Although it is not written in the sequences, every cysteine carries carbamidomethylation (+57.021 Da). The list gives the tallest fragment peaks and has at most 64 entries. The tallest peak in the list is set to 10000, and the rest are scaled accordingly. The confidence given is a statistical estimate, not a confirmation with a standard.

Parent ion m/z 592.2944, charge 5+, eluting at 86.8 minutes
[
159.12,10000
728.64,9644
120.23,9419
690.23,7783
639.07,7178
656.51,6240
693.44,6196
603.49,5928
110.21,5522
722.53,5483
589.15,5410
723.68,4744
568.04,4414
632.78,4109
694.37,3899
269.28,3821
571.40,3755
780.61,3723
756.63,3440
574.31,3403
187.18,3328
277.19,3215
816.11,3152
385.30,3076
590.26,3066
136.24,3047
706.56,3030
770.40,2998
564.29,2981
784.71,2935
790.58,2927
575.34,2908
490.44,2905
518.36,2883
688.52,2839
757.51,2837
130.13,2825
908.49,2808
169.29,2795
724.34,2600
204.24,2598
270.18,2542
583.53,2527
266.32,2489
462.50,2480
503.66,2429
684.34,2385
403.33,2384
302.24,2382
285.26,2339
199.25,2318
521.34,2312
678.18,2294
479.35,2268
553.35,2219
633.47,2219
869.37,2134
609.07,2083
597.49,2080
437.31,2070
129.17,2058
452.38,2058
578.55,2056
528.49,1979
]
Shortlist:
1. FGPTSVWDTAAGHAIAVAAGAHVHDWQGK (0.99)
Modified residues: none
Mass error: -0.4 ppm
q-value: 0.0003
Precursor neutral mass: 2956.436 Da
Ion assignments:
[
159.12,10000 = Imm-W
728.64,9644 = y22+++
120.23,9419 = Imm-F
690.23,7783 = y21+++
639.07,7178 = n/a
656.51,6240 = y20+++
693.44,6196 = n/a
603.49,5928 = n/a
110.21,5522 = Imm-H
722.53,5483 = n/a
589.15,5410 = n/a
723.68,4744 = n/a
568.04,4414 = n/a
632.78,4109 = y19+++
694.37,3899 = n/a
269.28,3821 = n/a
571.40,3755 = n/a
780.61,3723 = y15++
756.63,3440 = b15++
574.31,3403 = n/a
187.18,3328 = n/a
277.19,3215 = n/a
816.11,3152 = y16++
385.30,3076 = n/a
590.26,3066 = n/a
136.24,3047 = n/a
706.56,3030 = n/a
770.40,2998 = y6
564.29,2981 = n/a
784.71,2935 = n/a
790.58,2927 = y23+++
575.34,2908 = n/a
490.44,2905 = n/a
518.36,2883 = y4
688.52,2839 = y13++
757.51,2837 = n/a
130.13,2825 = y1-NH3
908.49,2808 = n/a
169.29,2795 = n/a
724.34,2600 = y14++ or b23-H2O+++
204.24,2598 = y2
270.18,2542 = n/a
583.53,2527 = n/a
266.32,2489 = n/a
462.50,2480 = n/a
503.66,2429 = n/a
684.34,2385 = n/a
403.33,2384 = b4
302.24,2382 = b3
285.26,2339 = n/a
199.25,2318 = n/a
521.34,2312 = n/a
678.18,2294 = n/a
479.35,2268 = n/a
553.35,2219 = n/a
633.47,2219 = y5
869.37,2134 = y7
609.07,2083 = n/a
597.49,2080 = n/a
437.31,2070 = n/a
129.17,2058 = y1-H2O
452.38,2058 = n/a
578.55,2056 = n/a
528.49,1979 = n/a
]

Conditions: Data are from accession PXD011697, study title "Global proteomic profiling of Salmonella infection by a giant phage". The material is from Salmonella phage SPN3US. Sample conditions: material: cells; medium: M9CA medium with glucose. Digestion protease: trypsin. Acquisition instrument: Orbitrap Fusion Lumos. Low-resolution MS/MS; allow 0.5 m/z on fragment masses.